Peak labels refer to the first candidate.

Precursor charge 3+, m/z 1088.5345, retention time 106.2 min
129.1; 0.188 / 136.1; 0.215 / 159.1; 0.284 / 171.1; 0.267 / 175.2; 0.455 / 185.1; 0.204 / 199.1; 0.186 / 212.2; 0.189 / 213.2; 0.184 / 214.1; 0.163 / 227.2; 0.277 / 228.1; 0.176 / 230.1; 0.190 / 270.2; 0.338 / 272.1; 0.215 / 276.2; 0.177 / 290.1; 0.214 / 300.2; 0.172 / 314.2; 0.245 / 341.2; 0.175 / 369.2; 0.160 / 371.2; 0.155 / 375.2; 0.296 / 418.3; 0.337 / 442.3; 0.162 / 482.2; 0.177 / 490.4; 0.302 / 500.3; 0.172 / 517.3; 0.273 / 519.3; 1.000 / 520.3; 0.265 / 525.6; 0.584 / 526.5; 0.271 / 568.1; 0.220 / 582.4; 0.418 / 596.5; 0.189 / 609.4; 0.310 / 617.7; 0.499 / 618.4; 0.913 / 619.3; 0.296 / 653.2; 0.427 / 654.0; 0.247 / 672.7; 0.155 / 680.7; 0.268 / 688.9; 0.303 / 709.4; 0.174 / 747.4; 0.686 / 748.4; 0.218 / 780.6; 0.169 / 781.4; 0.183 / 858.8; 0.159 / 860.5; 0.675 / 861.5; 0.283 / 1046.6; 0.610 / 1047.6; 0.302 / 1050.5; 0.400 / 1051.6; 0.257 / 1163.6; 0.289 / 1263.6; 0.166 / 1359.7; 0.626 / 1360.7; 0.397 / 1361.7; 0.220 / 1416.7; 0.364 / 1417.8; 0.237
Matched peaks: y1 175.2, y2 290.1, y3 418.3, y4 519.3, y5 618.4, y6 747.4, y7 860.5, y8 1046.6, y11 1359.7, y12 1416.7, b2 276.2, b3 375.2, b8^2 490.4, b9 1050.5, b9^2 525.6, b10 1163.6, b10^2 582.4, b11^2 617.7, b13^2 688.9, y2-H2O 272.1, imm W 159.1, y4+i 520.3, y5+i 619.3, y6+i 748.4, y7+i 861.5, y8+i 1047.6, b9+i 1051.6, y11+i 1360.7, y12+i 1417.8
Top hit: M[+15.9949]KVFDNLDALAAAAGTELGPTDWLEVTQDR - 99%
Elemental formula: C142H223N37O49S | Calculated monoisotopic mass: 3262.5816 Da | Mass error: +0.0 ppm | Matched intensity: 62% | Cleavages seen: 17 of 29 | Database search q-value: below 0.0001 | Neutral mass: 3262.582 Da | Order not fixed by the main ion series: M1-K2, F4-D8, A14-L18, P20-D22

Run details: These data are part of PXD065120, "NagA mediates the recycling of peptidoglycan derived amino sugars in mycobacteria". Sample from Mycolicibacterium smegmatis. The digest was prepared with trypsin. Instrument: Orbitrap Fusion. MS2 resolution: low (0.5 m/z tolerance).